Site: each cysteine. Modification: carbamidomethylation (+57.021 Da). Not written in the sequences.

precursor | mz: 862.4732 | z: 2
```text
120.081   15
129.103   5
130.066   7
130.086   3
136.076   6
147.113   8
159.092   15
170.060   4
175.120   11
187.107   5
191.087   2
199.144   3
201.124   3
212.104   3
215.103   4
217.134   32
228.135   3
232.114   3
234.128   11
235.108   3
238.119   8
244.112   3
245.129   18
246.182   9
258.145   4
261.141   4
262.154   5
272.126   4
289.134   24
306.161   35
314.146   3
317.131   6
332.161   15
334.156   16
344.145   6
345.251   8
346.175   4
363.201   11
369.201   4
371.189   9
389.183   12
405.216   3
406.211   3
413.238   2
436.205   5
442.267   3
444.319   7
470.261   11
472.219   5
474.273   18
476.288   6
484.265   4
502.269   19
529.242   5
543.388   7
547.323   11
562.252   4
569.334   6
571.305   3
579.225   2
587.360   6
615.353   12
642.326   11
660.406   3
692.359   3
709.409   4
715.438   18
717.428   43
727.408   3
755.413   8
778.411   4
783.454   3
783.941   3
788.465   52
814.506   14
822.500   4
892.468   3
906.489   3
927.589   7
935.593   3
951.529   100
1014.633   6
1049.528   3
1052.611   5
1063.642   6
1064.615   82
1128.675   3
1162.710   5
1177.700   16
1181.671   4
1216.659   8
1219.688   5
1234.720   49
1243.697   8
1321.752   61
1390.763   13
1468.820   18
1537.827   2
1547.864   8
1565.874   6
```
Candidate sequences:
#1 GTPFSGLLYAGLAITSR (0.99)
Modifications: none
Calculated monoisotopic mass: 1722.9305 Da
Precursor mass error: +0.8 ppm
Backbone bonds with an ion: 15 of 16
Source protein: Phosphoribosylamine--glycine ligase (purD, A0ABY3Z2V5)
Location: 251-267
Taxon: Streptomyces rimosus
Fragment annotation:
ion	m/z
Imm-F	120.081
Imm-Y	136.076
y1	175.120
int. PF-28	217.134
a3	228.135
int. FS	235.108
b3-18	238.119
int. PF	245.129
int. SGL	258.145
y2	262.154
int. PFS	332.161
y3-17	346.175
y3	363.201
int. PFSG	389.183
int. FSGL	405.216
b5-18	472.219
y4	476.288
int. PFSGL	502.269
b6-18	529.242
y5	547.323
int. PFSGLL	615.353
b7-18	642.326
y6	660.406
y7	717.428
b8-18	755.413
y8	788.465
y9	951.529
y10	1064.615
y11	1177.700
y12	1234.720
y13	1321.752
y14	1468.820
y15-18	1547.864
y15	1565.874

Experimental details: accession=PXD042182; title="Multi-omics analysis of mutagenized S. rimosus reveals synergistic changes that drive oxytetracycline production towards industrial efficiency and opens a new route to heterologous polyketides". The sample was obtained from Streptomyces rimosus subsp. rimosus. Experimental condition: material: cells. Protein cleavage by trypsin. Instrument | Q Exactive HF. Fragment peaks have been charge-reduced to 1+ wherever their charge could be determined.